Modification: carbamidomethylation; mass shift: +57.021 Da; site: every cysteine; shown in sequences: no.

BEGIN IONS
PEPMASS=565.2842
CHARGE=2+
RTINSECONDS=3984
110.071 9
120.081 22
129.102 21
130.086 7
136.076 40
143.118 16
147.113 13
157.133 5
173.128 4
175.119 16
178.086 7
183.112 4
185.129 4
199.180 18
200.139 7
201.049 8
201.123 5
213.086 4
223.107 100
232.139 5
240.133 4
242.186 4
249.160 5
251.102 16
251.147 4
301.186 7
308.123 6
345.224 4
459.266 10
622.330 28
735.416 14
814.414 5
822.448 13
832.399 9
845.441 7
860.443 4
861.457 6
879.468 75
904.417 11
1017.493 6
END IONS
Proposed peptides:
* SYGSLYNLGR, 99%
Modified residues: none; Formula: C50H76N14O16; Organism: Tenebrio molitor; Specificity: one end was not made by the enzyme; Order not shown by the fragments: S1-Y2
Assigned peaks:
| m/z | ion |
|---|---|
| 136.076 | imm(Y) |
| 173.128 | int(SL-CO) |
| 175.119 | y1 |
| 183.112 | int(SL-H2O) |
| 201.123 | int(SL) |
| 223.107 | a2 |
| 232.139 | y2 |
| 251.102 | b2 |
| 308.123 | b3 |
| 345.224 | y3 |
| 459.266 | y4 |
| 622.330 | y5 |
| 735.416 | y6 |
| 822.448 | y7 |
| 861.457 | y8-H2O |
| 879.468 | y8 |

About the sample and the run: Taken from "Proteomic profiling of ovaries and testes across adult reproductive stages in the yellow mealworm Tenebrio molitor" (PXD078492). The origin of the sample is Tenebrio molitor. Experimental condition: material: ovary; time: 1 days post-eclosion. Digestion of the proteins employed trypsin. The instrument was Q Exactive HF, and the fragmentation method was HCD.